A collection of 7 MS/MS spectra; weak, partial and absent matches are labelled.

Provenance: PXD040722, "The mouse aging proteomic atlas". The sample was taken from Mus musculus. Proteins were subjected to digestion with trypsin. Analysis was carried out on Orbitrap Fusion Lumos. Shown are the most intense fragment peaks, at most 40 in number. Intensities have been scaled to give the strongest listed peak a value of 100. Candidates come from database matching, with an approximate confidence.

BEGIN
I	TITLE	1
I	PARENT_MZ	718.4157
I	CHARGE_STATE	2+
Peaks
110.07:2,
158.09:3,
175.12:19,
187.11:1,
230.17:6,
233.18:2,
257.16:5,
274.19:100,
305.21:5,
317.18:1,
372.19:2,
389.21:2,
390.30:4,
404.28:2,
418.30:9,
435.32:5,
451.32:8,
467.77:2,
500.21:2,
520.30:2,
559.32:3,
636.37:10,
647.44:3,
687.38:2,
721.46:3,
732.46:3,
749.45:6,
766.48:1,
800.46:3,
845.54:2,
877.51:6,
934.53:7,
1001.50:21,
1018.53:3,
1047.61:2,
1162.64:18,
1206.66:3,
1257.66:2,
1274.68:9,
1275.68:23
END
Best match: [TMTpro]-LW[Dioxidation]LQGIDVR (0.90)
Measured neutral mass: 1434.817 Da
Fragment assignments:
m/z 274.19: y2
m/z 1001.50: y8-17
m/z 175.12: y1
m/z 1162.64: b7
m/z 636.37: b2
m/z 418.30: b1
m/z 934.53: b5
m/z 877.51: b4
m/z 749.45: b3
m/z 257.16: y2-17
m/z 305.21: intact tag
m/z 390.30: a1
m/z 158.09: y1-17
m/z 721.46: a3
m/z 1018.53: y8
m/z 800.46: y7
m/z 559.32: y5
m/z 1047.61: b6
m/z 372.19: y3-17
m/z 389.21: y3
m/z 687.38: y6

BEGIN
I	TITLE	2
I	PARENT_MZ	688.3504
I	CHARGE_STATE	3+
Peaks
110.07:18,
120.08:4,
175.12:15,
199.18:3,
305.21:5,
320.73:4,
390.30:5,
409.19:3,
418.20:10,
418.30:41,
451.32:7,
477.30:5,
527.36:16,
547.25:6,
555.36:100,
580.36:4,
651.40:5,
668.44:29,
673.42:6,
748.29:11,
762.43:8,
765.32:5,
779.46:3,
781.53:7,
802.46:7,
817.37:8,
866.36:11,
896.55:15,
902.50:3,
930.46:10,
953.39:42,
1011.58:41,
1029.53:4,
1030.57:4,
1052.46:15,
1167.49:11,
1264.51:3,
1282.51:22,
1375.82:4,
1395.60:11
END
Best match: [TMTpro]-LHLLDDVSTW[Dioxidation]EAGDR (0.90)
Measured neutral mass: 2062.029 Da
Fragment assignments:
m/z 555.36: b2
m/z 953.39: y8
m/z 418.30: b1
m/z 1011.58: b6
m/z 668.44: b3
m/z 1282.51: y11
m/z 110.07: H immonium
m/z 527.36: a2
m/z 896.55: b5
m/z 1052.46: y9
m/z 175.12: y1
m/z 1167.49: y10
m/z 748.29: y6-17
m/z 1395.60: y12
m/z 866.36: y7
m/z 418.20: y4
m/z 781.53: b4
m/z 547.25: y5
m/z 765.32: y6
m/z 390.30: a1
m/z 305.21: intact tag
m/z 1264.51: y11-18

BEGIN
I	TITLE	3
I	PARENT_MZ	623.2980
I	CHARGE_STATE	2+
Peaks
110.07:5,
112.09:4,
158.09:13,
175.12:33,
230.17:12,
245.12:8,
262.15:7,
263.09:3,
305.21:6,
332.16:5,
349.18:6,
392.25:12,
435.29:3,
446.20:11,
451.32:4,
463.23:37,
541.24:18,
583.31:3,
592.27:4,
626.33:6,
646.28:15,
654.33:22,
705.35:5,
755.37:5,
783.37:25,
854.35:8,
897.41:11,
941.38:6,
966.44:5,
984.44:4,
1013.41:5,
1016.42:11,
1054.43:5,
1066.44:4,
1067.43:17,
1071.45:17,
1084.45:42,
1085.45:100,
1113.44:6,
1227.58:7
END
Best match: [+304.2071]-SC[+45.9877]LENSSR (0.90)
Measured neutral mass: 1244.581 Da
Fragment assignments:
m/z 463.23: y4
m/z 175.12: y1
m/z 783.37: b4
m/z 654.33: b3
m/z 541.24: b2
m/z 158.09: y1-17
m/z 392.25: b1
m/z 446.20: y4-17
m/z 897.41: b5
m/z 245.12: y2-17
m/z 854.35: y7
m/z 262.15: y2
m/z 349.18: y3
m/z 626.33: a3
m/z 305.21: intact tag
m/z 705.35: y6
m/z 755.37: a4
m/z 966.44: b6-18
m/z 332.16: y3-17
m/z 112.09: R-17 immonium
m/z 592.27: y5
m/z 984.44: b6
m/z 263.09: int(C[+45.9877]L)

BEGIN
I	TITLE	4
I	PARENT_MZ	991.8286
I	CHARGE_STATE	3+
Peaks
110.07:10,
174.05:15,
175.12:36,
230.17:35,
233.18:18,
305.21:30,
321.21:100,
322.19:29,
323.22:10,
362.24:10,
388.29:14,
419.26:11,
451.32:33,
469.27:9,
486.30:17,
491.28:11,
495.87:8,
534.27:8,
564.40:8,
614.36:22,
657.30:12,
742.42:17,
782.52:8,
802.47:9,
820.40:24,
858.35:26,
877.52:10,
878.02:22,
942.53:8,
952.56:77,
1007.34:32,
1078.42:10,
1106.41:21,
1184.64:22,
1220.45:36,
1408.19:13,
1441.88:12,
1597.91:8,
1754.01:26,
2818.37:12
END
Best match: [+304.2071]-GEC[+45.9877]W[+31.9898]C[+45.9877]VNPNTGK[+304.2071]PIQGAPTIR (0.40)
Measured neutral mass: 2972.464 Da
Fragment assignments:
m/z 952.56: y9
m/z 1220.45: b7
m/z 175.12: y1
m/z 1007.34: b5
m/z 305.21: intact tag
m/z 1754.01: y14
m/z 858.35: b4
m/z 614.36: y6
m/z 1106.41: b6
m/z 742.42: y7
m/z 486.30: y4
m/z 1441.88: y11
m/z 491.28: b2
m/z 362.24: b1
m/z 877.52: y14^2
m/z 802.47: int(PNTGK[+304.2071])
m/z 469.27: y4-17

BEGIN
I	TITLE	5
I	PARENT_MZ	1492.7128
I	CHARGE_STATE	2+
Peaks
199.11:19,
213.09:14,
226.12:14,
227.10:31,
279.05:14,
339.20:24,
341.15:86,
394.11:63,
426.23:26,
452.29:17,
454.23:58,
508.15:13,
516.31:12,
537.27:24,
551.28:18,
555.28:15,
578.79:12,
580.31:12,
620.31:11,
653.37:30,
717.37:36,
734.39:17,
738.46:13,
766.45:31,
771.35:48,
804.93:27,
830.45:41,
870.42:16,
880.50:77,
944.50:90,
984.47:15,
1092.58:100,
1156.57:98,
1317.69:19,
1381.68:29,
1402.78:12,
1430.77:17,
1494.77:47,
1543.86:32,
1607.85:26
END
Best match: [+304.2071]-M[+15.9949]QHLNPDPQLIPDQITTDVNPEC[+45.9877] (0.90)
Measured neutral mass: 2983.411 Da
Fragment assignments:
m/z 1092.58: b7-64
m/z 1156.57: b7
m/z 944.50: b5
m/z 341.15: int(DPQ)
m/z 880.50: b5-64
m/z 394.11: y3
m/z 454.23: int(DPQL)
m/z 1494.77: b10
m/z 830.45: b4
m/z 717.37: b3
m/z 1543.86: b11-64
m/z 766.45: b4-64
m/z 653.37: b3-64
m/z 1381.68: b9
m/z 1607.85: b11
m/z 339.20: int(PQL)
m/z 1317.69: b9-64
m/z 551.28: int(PDPQL)
m/z 1430.77: b10-64
m/z 452.29: int(PQLI)
m/z 555.28: int(PDQIT)
m/z 279.05: y2-18
m/z 508.15: y4
m/z 516.31: b2-64
m/z 580.31: b2

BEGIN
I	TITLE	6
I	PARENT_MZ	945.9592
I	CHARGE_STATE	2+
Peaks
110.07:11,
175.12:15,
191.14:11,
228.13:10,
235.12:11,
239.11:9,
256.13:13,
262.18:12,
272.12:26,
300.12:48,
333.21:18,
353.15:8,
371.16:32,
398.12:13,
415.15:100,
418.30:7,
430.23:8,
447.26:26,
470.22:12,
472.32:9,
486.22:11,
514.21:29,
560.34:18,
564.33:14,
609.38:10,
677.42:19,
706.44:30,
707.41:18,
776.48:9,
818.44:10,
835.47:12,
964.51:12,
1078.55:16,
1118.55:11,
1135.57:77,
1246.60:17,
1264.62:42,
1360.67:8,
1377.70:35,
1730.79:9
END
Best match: [+304.2071]-LGSGEYTAEELC[+45.9877]IR (0.30)
Measured neutral mass: 1889.904 Da
Fragment assignments:
m/z 175.12: y1
m/z 418.30: b1

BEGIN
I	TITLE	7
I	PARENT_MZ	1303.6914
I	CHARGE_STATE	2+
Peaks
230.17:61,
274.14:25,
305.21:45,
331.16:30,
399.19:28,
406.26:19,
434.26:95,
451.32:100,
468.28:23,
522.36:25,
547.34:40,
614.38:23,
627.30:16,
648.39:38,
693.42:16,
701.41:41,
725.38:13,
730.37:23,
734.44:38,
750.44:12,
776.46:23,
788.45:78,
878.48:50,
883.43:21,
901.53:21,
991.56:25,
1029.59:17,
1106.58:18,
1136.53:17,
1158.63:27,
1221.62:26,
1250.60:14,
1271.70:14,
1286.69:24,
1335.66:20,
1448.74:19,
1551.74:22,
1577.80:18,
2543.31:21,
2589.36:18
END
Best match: [TMTpro]-ELTTEIDN[Deamidated]NIEQISSYK[TMTpro] (0.90) / [TMTpro]-ELTTEIDNN[Deamidated]IEQISSYK[TMTpro] (0.05)
The fragments leave the site open.
Measured neutral mass: 2605.368 Da
Fragment assignments, assuming the first:
m/z 451.32: y1
m/z 434.26: b1
m/z 788.45: y4
m/z 878.48: b5
m/z 305.21: intact tag
m/z 701.41: y3
m/z 547.34: b2
m/z 648.39: b3
m/z 1158.63: y7
m/z 1221.62: b8
m/z 991.56: b6
m/z 614.38: y2
m/z 901.53: y5
m/z 1335.66: b9
m/z 406.26: a1
m/z 1448.74: b10
m/z 1577.80: b11
m/z 1106.58: b7
m/z 1029.59: y6
m/z 1271.70: y8